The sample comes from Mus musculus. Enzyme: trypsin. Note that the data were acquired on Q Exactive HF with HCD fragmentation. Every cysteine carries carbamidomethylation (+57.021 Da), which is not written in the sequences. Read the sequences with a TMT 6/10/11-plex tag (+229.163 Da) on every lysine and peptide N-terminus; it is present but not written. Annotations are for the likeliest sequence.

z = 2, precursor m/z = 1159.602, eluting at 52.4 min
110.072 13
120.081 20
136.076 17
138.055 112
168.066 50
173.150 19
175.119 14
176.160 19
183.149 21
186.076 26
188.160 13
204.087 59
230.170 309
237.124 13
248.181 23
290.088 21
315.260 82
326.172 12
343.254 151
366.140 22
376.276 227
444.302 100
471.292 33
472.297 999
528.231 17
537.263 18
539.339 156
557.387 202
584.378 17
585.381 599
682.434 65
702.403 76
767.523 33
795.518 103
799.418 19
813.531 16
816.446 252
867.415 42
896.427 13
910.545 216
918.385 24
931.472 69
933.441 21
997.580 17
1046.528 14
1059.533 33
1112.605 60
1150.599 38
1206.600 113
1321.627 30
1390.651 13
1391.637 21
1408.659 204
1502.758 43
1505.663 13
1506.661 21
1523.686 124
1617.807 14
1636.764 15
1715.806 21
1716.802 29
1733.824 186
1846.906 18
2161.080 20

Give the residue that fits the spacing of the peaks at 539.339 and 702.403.
Taking the difference yields 163.064, in agreement with tyrosine (Y), residue mass 163.063.

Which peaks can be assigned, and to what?
376.276: y1 +K; 539.339: y2 +Y; 702.403: y3 +Y; 816.446: y4 +N; 931.472: y5 +D; 1059.533: y6 +Q; 1206.600: y7 +F; 1321.627: y8 +D; 1408.659: y9 +S; 1523.686: y10 +N(deam); 1636.764: y11 +L; 1733.824: y12 +P; 867.415: y12 2+; 1846.906: y13 +I; 343.254: b1 +L; 472.297: b2 +E; 585.381: b3 +I; 682.434: b4 +P; 795.518: b5 +L; 910.545: b6 +N(deam); 997.580: b7 +S; 1112.605: b8 +D; 1502.758: b11 +FQD; 799.418: y4-NH3; 1390.651: y9-H2O; 1391.637: y9-NH3; 1505.663: y10-H2O; 1506.661: y10-NH3; 1715.806: y12-H2O; 1716.802: y12-NH3; 315.260: a1; 444.302: a2; 557.387: a3; 767.523: a5; 1150.599: prec-H2O 2+; 326.172: internal PLN(deam); 528.231: internal PLN(deam)SD; 120.081: imm. F; 136.076: imm. Y; 230.170: whole tag

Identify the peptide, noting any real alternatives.
LEIPLN(deam)SDFQDNYYK
Match confidence: 0.99